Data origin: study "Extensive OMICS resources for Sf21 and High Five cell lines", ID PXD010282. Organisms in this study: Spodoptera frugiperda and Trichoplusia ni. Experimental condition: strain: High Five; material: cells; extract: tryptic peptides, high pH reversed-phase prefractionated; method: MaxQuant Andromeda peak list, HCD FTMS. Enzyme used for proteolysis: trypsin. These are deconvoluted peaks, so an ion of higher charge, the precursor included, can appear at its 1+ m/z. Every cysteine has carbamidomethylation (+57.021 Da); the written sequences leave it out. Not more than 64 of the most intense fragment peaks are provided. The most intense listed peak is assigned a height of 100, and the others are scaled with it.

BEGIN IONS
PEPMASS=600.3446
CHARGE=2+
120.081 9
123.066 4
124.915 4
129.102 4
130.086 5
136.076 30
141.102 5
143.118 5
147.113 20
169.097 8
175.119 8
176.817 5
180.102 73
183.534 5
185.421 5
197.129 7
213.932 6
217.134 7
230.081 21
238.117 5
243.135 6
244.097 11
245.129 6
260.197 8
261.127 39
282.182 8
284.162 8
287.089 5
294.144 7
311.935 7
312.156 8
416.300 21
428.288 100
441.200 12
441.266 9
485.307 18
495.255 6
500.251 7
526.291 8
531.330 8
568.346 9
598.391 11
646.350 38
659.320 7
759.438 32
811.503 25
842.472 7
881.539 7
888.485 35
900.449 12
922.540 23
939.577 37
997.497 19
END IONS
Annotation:
129.10 → y1-H2O+
130.09 → y1-NH3+
147.11 → y1+
197.13 → b2-CH4SO+
260.20 → y2+
261.13 → b2+
282.18 → IPA internal
428.29 → y4+
568.35 → parent-CH4SO++
598.39 → y6+
659.32 → b7+
811.50 → y9+
922.54 → y10-NH3+
Assignment: LM[Oxidation]QGGVGIPAIK (prob. 99%)
Modified residues: oxidation on M2; Chemical formula: C53H94N14O15S; Monoisotopic mass: 1198.6744 Da; Matched intensity: 33%; Cleavages seen: 7 of 11; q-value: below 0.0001; Neutral mass: 1198.675 Da